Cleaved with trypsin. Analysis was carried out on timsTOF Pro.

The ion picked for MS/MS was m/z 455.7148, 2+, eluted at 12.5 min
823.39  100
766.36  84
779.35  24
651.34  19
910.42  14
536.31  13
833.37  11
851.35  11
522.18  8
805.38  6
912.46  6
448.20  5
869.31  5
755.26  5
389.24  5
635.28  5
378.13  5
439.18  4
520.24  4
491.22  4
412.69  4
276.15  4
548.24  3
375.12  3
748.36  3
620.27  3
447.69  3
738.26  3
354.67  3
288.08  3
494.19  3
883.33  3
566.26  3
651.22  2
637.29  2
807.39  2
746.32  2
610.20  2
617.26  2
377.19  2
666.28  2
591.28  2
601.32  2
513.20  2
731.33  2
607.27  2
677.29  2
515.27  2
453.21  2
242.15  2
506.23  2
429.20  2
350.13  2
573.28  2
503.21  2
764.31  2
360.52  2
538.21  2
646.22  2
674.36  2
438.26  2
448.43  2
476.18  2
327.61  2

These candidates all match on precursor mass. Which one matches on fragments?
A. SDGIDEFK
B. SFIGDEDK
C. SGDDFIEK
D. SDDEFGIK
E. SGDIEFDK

Pick C, SGDDFIEK. Count the b and y ions that match: 3 for A, 3 for B, 10 for C, 3 for D and 4 for E.

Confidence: firm, 99%
Assigned peaks:
y2 276.15
internal GDD 288.08
b4 375.12
internal DDF 378.13
y3 389.24
a5 494.19
b5 522.18
y4 536.31
a6 607.27
b6-H2O 617.26
b6 635.28
y5 651.34
y6-H2O 748.36
b7 764.31
y6 766.36
y7-H2O 805.38
y7 823.39
precursor 910.42